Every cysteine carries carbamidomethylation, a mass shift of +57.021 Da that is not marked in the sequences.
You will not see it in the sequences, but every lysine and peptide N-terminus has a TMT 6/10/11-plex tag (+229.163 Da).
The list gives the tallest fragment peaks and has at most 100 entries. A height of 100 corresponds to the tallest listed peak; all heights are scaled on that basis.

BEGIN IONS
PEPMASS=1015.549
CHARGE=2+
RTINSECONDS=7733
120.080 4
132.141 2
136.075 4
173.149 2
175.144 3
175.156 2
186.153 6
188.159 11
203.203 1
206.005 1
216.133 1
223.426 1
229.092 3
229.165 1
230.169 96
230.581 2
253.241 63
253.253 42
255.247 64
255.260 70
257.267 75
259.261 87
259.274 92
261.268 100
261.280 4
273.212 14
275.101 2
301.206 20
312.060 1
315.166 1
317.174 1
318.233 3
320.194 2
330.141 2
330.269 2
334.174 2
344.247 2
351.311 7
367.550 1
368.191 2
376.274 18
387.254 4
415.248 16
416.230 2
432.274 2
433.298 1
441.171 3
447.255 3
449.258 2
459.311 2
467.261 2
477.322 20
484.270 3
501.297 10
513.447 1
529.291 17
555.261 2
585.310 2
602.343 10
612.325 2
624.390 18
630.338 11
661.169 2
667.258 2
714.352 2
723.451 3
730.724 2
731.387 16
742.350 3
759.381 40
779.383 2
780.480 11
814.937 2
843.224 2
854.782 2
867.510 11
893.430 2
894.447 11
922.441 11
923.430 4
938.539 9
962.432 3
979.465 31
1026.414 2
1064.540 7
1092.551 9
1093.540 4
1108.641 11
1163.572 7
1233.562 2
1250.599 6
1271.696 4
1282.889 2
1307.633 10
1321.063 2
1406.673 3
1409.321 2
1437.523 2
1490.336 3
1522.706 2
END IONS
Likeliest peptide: ANNTEYGLASGVFTK
How sure: 99%
Modified residues: only the fixed ones
Formula: C85[13C]8H146N20[15N]2O28
Monoisotopic mass: 2029.0886 Da
Matched intensity: 38%
Backbone bonds with an ion: 14 of 14
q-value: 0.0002
Taxon: Mytilus galloprovincialis
Measured neutral mass: 2029.083 Da
Ions assigned: imm. F = 120.080; imm. Y = 136.075; whole tag = 230.169; a1 = 273.212; b1 = 301.206; int ASGV = 315.166; int NNT = 330.141; int YGL = 334.174; y1 = 376.274; a2 = 387.254; b2 = 415.248; y2-H2O = 459.311; y2 = 477.322; a3 = 501.297; b3 = 529.291; a4 = 602.343; b4-H2O = 612.325; y3 = 624.390; b4 = 630.338; y4 = 723.451; a5 = 731.387; b5-NH3 = 742.350; b5 = 759.381; y5 = 780.480; y6 = 867.510; a6 = 894.447; b6 = 922.441; y7 = 938.539; b7-NH3 = 962.432; b7 = 979.465; b8 = 1092.551; y9 = 1108.641; b9 = 1163.572; b11 = 1307.633

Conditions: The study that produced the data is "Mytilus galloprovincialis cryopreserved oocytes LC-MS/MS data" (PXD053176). The sample comes from Mytilus galloprovincialis. Cleavage enzyme: trypsin. The instrument used was LTQ Orbitrap Elite.